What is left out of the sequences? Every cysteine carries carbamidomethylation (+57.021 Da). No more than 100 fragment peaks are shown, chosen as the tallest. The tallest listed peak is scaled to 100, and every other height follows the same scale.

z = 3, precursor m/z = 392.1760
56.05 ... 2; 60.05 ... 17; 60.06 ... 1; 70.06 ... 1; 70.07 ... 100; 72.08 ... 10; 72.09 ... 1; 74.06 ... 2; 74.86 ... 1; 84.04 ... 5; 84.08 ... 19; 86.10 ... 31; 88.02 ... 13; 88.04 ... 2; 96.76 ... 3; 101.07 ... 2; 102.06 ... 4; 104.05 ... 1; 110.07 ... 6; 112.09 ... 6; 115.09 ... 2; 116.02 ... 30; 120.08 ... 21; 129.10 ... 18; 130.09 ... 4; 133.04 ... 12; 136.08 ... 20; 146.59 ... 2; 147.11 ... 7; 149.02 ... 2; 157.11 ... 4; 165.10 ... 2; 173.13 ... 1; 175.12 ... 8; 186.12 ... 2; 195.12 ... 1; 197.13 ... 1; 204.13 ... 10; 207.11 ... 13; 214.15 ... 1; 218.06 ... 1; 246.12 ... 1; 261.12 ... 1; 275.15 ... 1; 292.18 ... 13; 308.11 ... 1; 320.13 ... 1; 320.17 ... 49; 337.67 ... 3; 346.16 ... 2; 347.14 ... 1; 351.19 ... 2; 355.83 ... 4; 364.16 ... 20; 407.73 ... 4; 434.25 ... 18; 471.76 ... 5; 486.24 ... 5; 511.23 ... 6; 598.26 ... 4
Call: RYPCSFCGK 99%
Modifications: only the fixed ones | Formula: C50H75N15O14S2 | Monoisotopic mass: 1173.5059 Da | Mass error: +0.2 ppm | Bond coverage: 6 of 8 | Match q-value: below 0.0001 | Source protein: Ribosomal protein L37a (TRIADDRAFT_35714, B3RT83) | Observed mass: 1173.506 Da
Fragment assignments: 60.05: imm(S) | 70.07: imm(P) | 74.06: y1^2 | 84.08: imm(K-NH3) | 112.09: imm(R-NH3) | 120.08: imm(F) | 129.10: y1-H2O | 130.09: y1-NH3 | 133.04: imm(C(cam)) | 136.08: imm(Y) | 147.11: y1 | 186.12: y2-H2O | 204.13: y2 | 218.06: internal CG | 261.12: internal YP | 292.18: a2 | 308.11: internal FC | 320.17: b2 | 346.16: y3-H2O | 347.14: y3-NH3 | 364.16: y3 | 511.23: y4 | 598.26: y5

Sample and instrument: The sample under study is from Trichoplax sp. H2. Proteins were cut into peptides with trypsin. Instrument: Q Exactive (fragmentation by HCD).